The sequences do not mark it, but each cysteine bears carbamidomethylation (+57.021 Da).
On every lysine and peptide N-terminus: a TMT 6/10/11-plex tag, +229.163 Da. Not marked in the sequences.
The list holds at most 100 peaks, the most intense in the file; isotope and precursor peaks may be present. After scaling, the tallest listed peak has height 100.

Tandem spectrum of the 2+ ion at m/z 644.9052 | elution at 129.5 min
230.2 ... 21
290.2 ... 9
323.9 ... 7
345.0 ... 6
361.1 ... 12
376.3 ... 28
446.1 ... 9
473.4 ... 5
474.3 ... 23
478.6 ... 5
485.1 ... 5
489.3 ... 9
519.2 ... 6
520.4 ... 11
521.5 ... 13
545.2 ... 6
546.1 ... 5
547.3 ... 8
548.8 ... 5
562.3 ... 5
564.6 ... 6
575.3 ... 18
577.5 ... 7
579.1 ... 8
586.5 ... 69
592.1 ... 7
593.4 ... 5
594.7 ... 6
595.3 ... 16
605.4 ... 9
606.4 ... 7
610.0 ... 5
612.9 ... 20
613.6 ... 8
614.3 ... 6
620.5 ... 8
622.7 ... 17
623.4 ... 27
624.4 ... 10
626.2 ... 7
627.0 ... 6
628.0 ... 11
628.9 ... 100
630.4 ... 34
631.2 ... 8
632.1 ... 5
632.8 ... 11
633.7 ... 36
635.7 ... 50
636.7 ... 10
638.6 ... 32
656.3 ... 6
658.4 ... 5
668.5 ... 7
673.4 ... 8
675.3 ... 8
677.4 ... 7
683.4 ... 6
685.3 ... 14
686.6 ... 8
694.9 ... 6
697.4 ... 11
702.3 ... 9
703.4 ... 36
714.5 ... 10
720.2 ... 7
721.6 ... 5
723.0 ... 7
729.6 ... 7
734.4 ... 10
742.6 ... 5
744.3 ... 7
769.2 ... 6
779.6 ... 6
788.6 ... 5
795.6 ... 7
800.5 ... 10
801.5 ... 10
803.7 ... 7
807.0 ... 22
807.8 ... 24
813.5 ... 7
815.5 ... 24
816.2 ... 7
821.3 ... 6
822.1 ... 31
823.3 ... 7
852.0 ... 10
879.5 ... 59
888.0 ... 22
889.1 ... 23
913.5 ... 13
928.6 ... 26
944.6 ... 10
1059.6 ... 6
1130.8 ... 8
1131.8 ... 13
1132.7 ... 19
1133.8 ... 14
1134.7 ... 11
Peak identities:
mz,ion
376.3,y_1 +K
489.3,y_2 +L
586.5,y_3 +P
714.5,y_4 +Q
815.5,y_5 +T
928.6,y_6 +L
361.1,b_1 +M
474.3,b_2 +L
575.3,b_3 +T
703.4,b_4 +Q
800.5,b_5 +P
913.5,b_6 +L
697.4,y_4-NH3
547.3,a_3
635.7,precursor-H2O++
Top candidate: MLTQPLK
P(correct): 0.99
Modified residues: only the fixed ones
Elemental formula: C53[13C]8H107N11[15N]2O14S
Theoretical neutral mass: 1287.7990 Da
Precursor error: -2.5 ppm
Matched intensity: 25%
Bonds covered: 6 of 6
Precursor neutral mass: 1287.796 Da
Order not shown by the fragments: none

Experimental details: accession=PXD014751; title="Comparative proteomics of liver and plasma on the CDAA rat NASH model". Species of origin: Rattus norvegicus. Sample conditions: strain: Han Wistar (RjHan:WI); time: 12 weeks on diet; diet: CDAA and CSAA animals mixed in one TMT plex. Digestion enzyme: trypsin. Acquired on Orbitrap Fusion Lumos with CID. Fragment m/z values are accurate only to about 0.5.